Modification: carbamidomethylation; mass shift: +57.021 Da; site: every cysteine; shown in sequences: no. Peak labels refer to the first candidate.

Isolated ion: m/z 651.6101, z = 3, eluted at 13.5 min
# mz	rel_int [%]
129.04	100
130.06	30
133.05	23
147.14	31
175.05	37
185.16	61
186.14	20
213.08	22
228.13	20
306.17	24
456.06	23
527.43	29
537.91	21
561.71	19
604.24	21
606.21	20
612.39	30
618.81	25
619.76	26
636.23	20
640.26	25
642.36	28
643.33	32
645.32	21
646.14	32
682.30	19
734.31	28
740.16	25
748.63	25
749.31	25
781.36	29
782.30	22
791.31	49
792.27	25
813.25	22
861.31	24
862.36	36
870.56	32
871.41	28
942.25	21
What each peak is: {"175.05": "y1+", "606.21": "y4+", "734.31": "y5+", "791.31": "y6+", "862.36": "y7+", "612.39": "y10++", "870.56": "y14++", "618.81": "y15+++", "213.08": "b2+", "185.16": "a2+", "792.27": "y6+ isotope"}
Best candidate: VLCNNENCSAGQYMHR (probable, 90%)
Modified residues: only the fixed ones; Theoretical neutral mass: 1951.8087 Da; Precursor error: -0.1 ppm; Explained intensity: 32%; Cleavages seen: 8 of 15; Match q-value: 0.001; Taxon: Drosophila melanogaster; Measured neutral mass: 1951.808 Da; Order taken from the database: C3-E6, N7-S9, Y13-H15

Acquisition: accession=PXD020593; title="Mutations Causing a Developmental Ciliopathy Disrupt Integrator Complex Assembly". Species listed for the study: Drosophila melanogaster and Homo sapiens. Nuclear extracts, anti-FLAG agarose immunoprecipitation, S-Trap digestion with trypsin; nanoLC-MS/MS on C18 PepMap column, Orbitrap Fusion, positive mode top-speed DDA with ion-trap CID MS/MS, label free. Digestion: trypsin. Note that the instrument was Orbitrap Fusion. Fragment masses are of low resolution, good to about 0.5 m/z.